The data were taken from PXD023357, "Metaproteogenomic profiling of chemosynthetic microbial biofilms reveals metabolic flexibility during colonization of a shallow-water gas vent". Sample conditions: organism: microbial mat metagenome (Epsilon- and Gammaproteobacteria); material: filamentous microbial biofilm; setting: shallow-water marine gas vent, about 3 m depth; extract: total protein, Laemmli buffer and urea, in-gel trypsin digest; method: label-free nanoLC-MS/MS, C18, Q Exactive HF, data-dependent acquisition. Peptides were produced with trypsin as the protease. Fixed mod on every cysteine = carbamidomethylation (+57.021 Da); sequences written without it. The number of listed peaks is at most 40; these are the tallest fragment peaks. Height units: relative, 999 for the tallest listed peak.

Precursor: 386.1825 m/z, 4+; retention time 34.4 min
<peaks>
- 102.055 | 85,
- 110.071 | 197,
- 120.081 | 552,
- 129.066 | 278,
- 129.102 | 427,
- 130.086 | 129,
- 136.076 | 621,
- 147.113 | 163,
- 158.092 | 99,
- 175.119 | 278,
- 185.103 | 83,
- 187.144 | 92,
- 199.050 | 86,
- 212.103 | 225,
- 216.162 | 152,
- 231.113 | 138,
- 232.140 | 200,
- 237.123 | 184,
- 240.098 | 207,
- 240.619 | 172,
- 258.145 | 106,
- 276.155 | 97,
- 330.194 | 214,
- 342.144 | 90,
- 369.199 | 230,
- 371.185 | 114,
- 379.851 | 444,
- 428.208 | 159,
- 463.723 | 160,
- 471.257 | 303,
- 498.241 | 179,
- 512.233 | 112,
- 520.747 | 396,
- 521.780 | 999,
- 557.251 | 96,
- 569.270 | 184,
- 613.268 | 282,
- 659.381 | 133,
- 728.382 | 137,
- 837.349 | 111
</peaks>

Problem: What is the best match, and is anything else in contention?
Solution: EQFPNANKDEHGR
Confidence: almost certain, 99%
Also possible: none in contention

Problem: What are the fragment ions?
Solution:
120.081,immonium F
379.851,y(10)^3
520.747,y(9)^2
613.268,y(5)
175.119,y(1)
369.199,y(3)
212.103,int. PN
240.098,b(2)-H2O
232.140,y(2)
110.071,immonium H
569.270,y(10)^2
498.241,y(4)
240.619,y(4)-H2O^2
463.723,y(8)^2
428.208,y(7)^2
371.185,y(6)^2
512.233,y(9)-NH3^2
158.092,y(1)-NH3
102.055,a(1)
185.103,y(3)^2

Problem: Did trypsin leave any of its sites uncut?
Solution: 1 found, after K8.

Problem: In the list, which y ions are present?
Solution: y1, y2, y3, y4, y5, y6, y7, y8, y9 and y10.

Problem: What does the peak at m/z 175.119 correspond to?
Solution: m/z 175.119, ion y(1), the last residue (R), charge 1+.

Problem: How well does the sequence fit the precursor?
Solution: The m/z calculates to 386.1827, so the error is -0.6 ppm.